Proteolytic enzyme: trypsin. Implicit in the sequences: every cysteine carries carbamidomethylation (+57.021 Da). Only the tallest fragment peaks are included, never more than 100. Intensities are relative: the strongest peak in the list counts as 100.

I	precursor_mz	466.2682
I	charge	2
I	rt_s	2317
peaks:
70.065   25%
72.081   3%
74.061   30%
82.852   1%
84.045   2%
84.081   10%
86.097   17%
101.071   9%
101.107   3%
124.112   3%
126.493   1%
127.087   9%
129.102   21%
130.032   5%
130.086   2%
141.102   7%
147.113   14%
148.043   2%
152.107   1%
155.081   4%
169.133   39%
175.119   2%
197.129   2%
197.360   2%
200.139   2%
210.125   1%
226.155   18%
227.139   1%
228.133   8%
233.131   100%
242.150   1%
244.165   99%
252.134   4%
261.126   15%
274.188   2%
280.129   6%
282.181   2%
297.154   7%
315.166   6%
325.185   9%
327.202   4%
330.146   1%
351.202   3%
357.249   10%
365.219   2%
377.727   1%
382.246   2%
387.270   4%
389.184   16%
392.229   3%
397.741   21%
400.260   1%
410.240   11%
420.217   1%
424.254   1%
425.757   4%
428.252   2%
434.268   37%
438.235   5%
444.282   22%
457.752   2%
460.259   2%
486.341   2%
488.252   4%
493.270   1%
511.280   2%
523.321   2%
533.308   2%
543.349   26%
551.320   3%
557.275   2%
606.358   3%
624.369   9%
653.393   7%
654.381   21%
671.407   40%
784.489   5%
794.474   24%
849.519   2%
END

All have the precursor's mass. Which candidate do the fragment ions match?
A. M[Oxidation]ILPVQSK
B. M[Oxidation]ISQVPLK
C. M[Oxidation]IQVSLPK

Result: C, M[Oxidation]IQVSLPK. Matching the b and y ions to the spectrum gives 4 for A, 5 for B and 10 for C.

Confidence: firm
Ion assignments: 70.065 is imm P, 72.081 is imm V, 84.045 is imm Q-17, 84.081 is imm K-17, 86.097 is imm L/I, 101.071 is imm Q, 101.107 is imm K, 129.102 is y1-18, 130.086 is y1-17, 147.113 is y1, 197.129 is b2-64, 200.139 is int(QV-28), 226.155 is y2-18, 227.139 is y2-17, 228.133 is int(QV), 233.131 is a2, 242.150 is int(IQ), 244.165 is y2, 261.126 is b2, 297.154 is int(QVS-18), 315.166 is int(QVS), 325.185 is b3-64, 327.202 is y6-18^2, 357.249 is y3, 389.184 is b3, 424.254 is b4-64, 428.252 is int(IQVS), 434.268 is parent-64^2, 444.282 is y4, 457.752 is parent-17^2, 460.259 is a4, 488.252 is b4, 543.349 is y5, 557.275 is b5-18, 624.369 is b6-64, 653.393 is y6-18, 654.381 is y6-17, 671.407 is y6, 784.489 is y7